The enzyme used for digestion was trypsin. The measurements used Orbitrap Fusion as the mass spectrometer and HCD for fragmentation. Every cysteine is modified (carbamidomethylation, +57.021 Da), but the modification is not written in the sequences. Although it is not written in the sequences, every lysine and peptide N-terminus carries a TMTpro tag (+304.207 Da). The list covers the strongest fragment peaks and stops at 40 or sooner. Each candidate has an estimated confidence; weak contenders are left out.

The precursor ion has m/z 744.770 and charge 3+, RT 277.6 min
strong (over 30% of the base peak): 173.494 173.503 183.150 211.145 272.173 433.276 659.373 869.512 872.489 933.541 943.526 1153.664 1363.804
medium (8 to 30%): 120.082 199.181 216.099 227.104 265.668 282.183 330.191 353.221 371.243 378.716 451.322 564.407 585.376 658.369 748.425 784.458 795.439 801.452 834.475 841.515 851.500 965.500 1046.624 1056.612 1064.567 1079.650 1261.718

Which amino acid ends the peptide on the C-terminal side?
R (arginine).

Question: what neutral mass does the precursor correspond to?
Multiplying (m/z − 1.00728) by 3 gives a neutral mass of 2231.288 Da.

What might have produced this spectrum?
- QPEPLPLPLAASETLVPR: 99%

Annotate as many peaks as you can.
183.150,internal PL-CO
211.145,internal PL
227.104,internal PE
272.173,y2
282.183,internal PLA
353.221,internal PLAA
371.243,y3
433.276,b1
585.376,y5
659.373,b3
801.452,y7
841.515,a5
851.500,b5-H2O
869.512,b5
872.489,y8
943.526,y9
1056.612,y10
1079.650,b7
1153.664,y11
1363.804,y13

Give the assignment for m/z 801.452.
m/z 801.452 is y7: the last 7 residues (SETLVPR), charge 1+.

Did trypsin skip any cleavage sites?
No, none.